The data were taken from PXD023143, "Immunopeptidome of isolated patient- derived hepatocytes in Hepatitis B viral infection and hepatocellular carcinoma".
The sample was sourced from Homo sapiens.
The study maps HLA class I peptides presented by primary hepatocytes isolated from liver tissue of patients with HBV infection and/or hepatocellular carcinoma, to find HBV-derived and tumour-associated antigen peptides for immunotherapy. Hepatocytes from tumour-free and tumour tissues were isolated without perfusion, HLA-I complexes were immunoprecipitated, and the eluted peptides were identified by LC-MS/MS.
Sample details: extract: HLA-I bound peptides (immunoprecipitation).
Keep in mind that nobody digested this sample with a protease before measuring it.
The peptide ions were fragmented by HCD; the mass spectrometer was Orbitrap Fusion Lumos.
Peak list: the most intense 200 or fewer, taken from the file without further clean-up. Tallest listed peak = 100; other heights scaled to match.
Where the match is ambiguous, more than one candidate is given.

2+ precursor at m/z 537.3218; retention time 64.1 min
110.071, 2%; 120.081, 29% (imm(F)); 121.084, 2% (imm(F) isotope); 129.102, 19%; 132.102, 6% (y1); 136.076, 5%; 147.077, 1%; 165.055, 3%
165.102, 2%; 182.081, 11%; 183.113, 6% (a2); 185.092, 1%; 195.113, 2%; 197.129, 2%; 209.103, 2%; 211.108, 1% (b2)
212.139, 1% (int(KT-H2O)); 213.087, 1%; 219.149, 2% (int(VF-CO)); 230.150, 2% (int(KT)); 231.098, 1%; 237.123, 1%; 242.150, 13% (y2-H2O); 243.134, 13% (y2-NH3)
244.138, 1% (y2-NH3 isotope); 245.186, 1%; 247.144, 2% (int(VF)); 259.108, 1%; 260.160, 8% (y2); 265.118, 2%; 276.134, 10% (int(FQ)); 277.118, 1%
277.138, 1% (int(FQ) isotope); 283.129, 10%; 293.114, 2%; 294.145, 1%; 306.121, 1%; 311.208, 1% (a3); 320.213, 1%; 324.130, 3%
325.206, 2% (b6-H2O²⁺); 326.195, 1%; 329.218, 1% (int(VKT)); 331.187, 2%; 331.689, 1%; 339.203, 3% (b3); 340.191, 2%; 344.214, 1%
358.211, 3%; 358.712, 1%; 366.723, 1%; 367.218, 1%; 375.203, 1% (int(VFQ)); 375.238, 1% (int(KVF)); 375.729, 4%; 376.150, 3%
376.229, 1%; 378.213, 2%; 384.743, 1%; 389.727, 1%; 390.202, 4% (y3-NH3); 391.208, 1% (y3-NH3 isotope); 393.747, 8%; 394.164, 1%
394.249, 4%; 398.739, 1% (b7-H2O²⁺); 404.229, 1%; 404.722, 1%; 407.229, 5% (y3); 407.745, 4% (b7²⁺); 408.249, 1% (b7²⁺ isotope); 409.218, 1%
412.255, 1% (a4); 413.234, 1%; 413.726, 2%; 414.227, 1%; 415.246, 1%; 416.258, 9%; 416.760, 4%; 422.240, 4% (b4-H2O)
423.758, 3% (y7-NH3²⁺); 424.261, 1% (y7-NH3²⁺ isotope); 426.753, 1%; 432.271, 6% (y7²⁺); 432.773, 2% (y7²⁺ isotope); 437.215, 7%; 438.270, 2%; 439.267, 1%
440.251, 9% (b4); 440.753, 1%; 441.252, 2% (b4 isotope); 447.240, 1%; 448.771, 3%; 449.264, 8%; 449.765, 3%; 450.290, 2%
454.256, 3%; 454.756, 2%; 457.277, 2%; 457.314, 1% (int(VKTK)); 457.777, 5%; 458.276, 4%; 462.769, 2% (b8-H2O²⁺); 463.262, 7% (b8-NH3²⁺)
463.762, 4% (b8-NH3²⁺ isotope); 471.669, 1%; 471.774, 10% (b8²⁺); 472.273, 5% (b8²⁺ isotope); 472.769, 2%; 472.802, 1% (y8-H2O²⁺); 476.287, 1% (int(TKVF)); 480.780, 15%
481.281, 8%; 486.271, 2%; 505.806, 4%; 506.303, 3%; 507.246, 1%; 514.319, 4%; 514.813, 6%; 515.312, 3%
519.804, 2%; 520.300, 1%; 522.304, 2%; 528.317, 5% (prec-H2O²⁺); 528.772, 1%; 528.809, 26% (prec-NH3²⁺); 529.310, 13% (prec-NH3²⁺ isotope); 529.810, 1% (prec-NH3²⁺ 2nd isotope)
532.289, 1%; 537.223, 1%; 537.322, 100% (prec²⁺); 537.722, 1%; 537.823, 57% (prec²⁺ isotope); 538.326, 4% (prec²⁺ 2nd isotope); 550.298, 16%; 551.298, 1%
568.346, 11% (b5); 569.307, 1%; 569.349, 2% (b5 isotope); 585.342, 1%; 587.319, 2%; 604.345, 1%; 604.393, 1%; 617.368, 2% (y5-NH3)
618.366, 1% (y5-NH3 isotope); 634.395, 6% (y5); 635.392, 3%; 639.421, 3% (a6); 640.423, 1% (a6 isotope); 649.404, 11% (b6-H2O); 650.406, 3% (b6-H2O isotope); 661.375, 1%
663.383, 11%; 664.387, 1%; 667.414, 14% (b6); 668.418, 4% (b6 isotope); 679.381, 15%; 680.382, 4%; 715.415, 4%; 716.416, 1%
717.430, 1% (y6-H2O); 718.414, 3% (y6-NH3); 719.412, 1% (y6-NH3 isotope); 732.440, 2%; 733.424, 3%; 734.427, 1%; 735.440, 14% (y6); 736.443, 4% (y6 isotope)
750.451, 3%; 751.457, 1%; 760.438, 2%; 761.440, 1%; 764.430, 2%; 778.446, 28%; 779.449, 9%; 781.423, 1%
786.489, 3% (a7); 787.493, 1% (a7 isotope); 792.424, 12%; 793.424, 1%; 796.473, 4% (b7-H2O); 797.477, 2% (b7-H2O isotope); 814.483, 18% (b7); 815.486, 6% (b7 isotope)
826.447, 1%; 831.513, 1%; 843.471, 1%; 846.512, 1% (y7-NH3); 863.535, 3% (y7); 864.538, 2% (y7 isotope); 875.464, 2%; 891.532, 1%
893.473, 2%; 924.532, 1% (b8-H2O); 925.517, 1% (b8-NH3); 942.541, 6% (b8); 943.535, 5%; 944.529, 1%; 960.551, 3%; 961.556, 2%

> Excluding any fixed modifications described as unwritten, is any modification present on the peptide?
Yes, this peptide has cyclisation to pyroglutamate on the N-terminus.

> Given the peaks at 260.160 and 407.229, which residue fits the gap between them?
Difference 147.069, in line with phenylalanine (F) (residue mass 147.068).

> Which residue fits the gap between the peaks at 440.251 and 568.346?
Gap 128.095: lysine (K), residue mass 128.095.

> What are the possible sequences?
(pyro)-QVKTKVFQL (99%)

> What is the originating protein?
Alpha-2-macroglobulin (A2M, P01023), residues 303 to 311.

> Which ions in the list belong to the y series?
y1, y2, y3, y5, y6 and y7.